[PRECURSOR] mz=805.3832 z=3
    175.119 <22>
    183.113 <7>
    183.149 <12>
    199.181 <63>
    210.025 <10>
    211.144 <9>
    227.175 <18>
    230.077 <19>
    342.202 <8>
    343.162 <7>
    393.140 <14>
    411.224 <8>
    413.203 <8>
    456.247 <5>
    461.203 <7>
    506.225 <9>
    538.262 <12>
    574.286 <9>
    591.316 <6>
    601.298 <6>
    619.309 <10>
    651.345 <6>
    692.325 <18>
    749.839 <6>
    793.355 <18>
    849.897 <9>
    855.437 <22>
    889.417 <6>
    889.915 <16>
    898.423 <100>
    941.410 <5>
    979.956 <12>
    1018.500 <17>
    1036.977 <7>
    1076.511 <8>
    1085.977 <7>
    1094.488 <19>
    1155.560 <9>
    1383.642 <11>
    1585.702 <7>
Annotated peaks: y1 +R at 175.119; y4 +TFD at 538.262; y5 +I at 651.345; y7 +GF at 855.437; y8 +Y at 1018.500; y9 +H at 1155.560; y12 +GGN at 1383.642; y12^2 at 692.325; y13^2 +D at 749.839; y14 +S at 1585.702; y14^2 at 793.355; y15^2 +L at 849.897; y16^2 +P at 898.423; y17^2 +Y at 979.956; y18^2 +N at 1036.977; y19^2 +D at 1094.488; b2 +LI at 227.175; b3 +D at 342.202; b4 +N at 456.247; b5 +Y at 619.309; y16-H2O^2 at 889.417; y16-NH3^2 at 889.915; y19-NH3^2 at 1085.977; b5-H2O at 601.298; a2 at 199.181; a5 at 591.316; int PL-CO at 183.149; int PL at 211.144; int DN at 230.077; int IDN at 343.162; int DNY at 393.140; int PLSD at 413.203; int IDNY at 506.225
Peptide: LIDNYPLSDGGNHYGFITFDR - 99%
Modifications: none | Formula: C110H156N28O34 | Calculated monoisotopic mass: 2413.1339 Da | Mass error: -2.5 ppm | Intensity explained: 91% | Backbone bonds with an ion: 14 of 20 | From protein: VWFA domain-containing protein (PLOB_00034570, A0ABN8S3K8) | Position in protein: 56-76 | Protein's organism: Porites lobata | Precursor neutral mass: 2413.128 Da | Stretches of unproven order: G10-N12, G15-F16, T18-D20

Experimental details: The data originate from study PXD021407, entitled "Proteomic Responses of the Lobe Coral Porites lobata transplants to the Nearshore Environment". The sample originates from Porites lobata. The sample: material: coral fragment; extract: host S9 post-mitochondrial protein fraction, tryptic digest. Digest: trypsin. How were the spectra acquired? On Q Exactive, using HCD.